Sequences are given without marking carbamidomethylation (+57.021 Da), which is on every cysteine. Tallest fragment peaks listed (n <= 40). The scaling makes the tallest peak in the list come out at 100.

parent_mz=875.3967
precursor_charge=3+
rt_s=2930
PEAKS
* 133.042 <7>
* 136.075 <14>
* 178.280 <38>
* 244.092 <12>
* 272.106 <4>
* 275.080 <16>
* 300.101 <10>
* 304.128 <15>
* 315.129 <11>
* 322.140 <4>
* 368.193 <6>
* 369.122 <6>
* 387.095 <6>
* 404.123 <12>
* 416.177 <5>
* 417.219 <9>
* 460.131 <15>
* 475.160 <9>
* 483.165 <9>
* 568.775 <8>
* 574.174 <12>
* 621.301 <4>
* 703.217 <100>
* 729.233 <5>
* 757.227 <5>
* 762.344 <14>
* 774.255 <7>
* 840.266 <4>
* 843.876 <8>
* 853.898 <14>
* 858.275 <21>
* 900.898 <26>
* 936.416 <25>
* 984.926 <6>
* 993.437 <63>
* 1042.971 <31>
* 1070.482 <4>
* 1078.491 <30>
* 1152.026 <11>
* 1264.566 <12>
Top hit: GTYFAVNANYSANDTYSRPDANGR (fairly high)
Mods: none
Theoretical neutral mass: 2623.1688 Da
Error: -0.2 ppm
Explained intensity: 43%
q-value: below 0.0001
From protein: Protein mono-ADP-ribosyltransferase PARP14 (PARP14, Q460N5)
Position in protein: 1712-1735
Species: Homo sapiens
Stretches of unproven order: G1-Y3, S11-D14, T15-D20, A21-R24
Identified fragments: 993.437 y18++, 1042.971 y19++, 1078.491 y20++, 900.898 y16++, 936.416 y17++, 304.128 b3-H2O, 136.075 immonium Y, 762.344 y14++, 1152.026 y21++, 417.219 y4, 568.775 y10++, 843.876 y15++, 984.926 y18-NH3++, 322.140 b3, 621.301 b6-H2O

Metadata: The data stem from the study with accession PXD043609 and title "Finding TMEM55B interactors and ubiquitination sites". Material from Homo sapiens was analysed. Conditions of this sample: strain: U2OS; material: cells; genotype: overexpression of TMEM55B-GFP; extract: GFP immunoprecipitation, gel bands. Protease for the digest: trypsin. The peptide ions were fragmented by HCD; the mass spectrometer was Orbitrap Fusion Lumos.